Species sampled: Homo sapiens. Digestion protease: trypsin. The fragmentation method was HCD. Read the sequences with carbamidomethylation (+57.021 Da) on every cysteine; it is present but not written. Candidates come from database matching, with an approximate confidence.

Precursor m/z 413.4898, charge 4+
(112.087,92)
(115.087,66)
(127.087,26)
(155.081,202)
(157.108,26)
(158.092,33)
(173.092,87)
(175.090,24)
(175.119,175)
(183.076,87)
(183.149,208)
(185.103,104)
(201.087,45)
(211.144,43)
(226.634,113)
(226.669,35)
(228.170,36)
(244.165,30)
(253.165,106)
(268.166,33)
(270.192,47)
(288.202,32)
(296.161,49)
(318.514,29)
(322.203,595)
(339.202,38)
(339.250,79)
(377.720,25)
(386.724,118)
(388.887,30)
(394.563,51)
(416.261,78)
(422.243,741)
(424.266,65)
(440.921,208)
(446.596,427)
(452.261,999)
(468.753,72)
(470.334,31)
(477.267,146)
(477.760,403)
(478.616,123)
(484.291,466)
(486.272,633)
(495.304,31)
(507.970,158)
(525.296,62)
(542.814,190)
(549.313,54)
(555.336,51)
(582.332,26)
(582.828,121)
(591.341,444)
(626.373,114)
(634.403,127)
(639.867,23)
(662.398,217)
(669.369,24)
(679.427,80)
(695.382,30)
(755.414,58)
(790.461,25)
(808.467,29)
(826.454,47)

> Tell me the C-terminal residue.
Arginine, symbol R.

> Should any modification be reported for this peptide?
No.

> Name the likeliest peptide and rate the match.
EALRPLQAEARQLR
Posterior probability: 99%
Alternatives: n/a

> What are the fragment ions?
175.119 y1, 288.202 y2, 416.261 y3, 322.203 y5 2+, 386.724 y6 2+, 422.243 y7 2+, 486.272 y8 2+, 542.814 y9 2+, 591.341 y10 2+, 394.563 y10 3+, 446.596 y11 3+, 484.291 y12 3+, 507.970 y13 3+, 201.087 b2, 808.467 b7, 157.108 y1-H2O, 158.092 y1-NH3, 270.192 y2-H2O, 555.336 y4-NH3, 626.373 y5-NH3, 755.414 y6-NH3, 377.720 y6-H2O 2+, 826.454 y7-NH3, 477.267 y8-H2O 2+, 477.760 y8-NH3 2+, 582.332 y10-H2O 2+, 582.828 y10-NH3 2+, 183.076 b2-H2O, 296.161 b3-H2O, 452.261 b4-H2O, 226.634 b4-H2O 2+, 549.313 b5-H2O, 662.398 b6-H2O, 790.461 b7-H2O, 173.092 a2, 183.149 int. PL-CO, 211.144 int. PL, 339.202 int. PLQ, 495.304 int. RPLQ, 112.087 R-NH3 immonium

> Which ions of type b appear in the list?
b2 and b7.

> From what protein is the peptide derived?
Syncoilin (SYNC, Q9H7C4), residues 373 to 386.